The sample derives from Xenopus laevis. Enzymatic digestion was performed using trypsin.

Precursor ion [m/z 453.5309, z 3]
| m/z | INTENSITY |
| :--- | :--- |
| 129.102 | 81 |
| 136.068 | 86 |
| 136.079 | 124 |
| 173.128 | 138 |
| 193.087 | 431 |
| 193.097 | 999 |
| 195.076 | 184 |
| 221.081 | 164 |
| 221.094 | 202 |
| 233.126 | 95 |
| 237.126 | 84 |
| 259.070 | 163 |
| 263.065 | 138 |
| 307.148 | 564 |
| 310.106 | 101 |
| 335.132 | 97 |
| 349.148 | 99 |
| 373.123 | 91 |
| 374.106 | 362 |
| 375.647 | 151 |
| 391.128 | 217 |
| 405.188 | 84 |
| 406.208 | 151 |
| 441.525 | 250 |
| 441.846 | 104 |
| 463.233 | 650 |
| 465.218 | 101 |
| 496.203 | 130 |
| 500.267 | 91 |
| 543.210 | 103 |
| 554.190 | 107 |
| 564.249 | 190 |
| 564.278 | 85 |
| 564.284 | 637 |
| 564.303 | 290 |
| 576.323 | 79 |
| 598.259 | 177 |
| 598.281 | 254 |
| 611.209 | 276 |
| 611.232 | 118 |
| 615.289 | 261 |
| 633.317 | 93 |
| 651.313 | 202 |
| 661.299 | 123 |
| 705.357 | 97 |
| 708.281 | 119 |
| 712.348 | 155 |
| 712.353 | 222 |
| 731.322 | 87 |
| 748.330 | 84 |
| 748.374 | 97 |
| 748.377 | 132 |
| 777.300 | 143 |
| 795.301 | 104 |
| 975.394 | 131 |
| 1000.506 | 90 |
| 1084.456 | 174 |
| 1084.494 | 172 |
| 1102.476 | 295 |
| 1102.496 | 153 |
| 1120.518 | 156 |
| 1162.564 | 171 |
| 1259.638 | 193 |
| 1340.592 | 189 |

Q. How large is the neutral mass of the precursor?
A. 1357.571 Da, where the mass equals 3 times (m/z − 1.00728).

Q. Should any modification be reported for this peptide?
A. Yes: oxidation on M4 and carbamidomethylation on C11.

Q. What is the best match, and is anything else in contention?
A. GYQM(ox)DPSTGVC(cam)K
Posterior probability: 99%

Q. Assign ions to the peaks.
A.
307.15  y2
406.21  y3
463.23  y4
564.28  y5
651.31  y6
748.37  y7
221.09  b2
349.15  b3
496.20  b4
611.21  b5
708.28  b6
795.30  b7
129.10  y1-H2O
633.32  y6-H2O
731.32  y7-NH3
1120.52  y10-H2O
777.30  b7-H2O
193.10  a2
391.13  internal QM(ox)D
554.19  internal YQM(ox)D

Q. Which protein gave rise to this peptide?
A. Very low-density lipoprotein receptor isoform X1 (vldlr.L, A0A1L8HY46), residues 423 to 434; it is shared, with other genes numbering 2.

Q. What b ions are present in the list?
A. b2, b3, b4, b5, b6 and b7.

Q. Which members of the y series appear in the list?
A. y2, y3, y4, y5, y6 and y7.